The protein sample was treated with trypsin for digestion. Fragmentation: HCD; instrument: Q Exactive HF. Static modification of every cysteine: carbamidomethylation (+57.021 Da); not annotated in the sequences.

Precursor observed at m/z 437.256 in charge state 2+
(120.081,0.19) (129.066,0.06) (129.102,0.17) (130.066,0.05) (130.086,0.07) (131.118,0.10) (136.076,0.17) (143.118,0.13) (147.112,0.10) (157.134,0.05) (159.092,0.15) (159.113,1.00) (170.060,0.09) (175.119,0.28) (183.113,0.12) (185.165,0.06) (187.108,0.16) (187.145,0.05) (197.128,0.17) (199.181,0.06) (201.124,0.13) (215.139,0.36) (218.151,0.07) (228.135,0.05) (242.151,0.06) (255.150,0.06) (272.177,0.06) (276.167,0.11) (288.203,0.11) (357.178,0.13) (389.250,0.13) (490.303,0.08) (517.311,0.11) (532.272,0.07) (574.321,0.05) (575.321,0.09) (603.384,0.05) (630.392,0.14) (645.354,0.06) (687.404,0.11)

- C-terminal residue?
  Lysine (K).

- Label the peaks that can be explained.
  147.112: y1 +K
218.151: y2 +A
574.321: y5 +NEI
687.404: y6 +L
187.108: b2 +SV
129.102: y1-H2O
130.086: y1-NH3
201.124: y2-NH3
159.113: a2
357.178: LNE internal

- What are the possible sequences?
  SVLNEIAK, 95%

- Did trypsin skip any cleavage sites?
  Missed cleavages: none.

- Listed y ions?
  y1, y2, y5 and y6.

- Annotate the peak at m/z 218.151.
  m/z 218.151 is due to y2, that is, the last 2 residues (AK), charge 1+.

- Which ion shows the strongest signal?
  m/z 159.113 is identified as a2, representing the first 2 residues (SV), charge 1+, minus CO.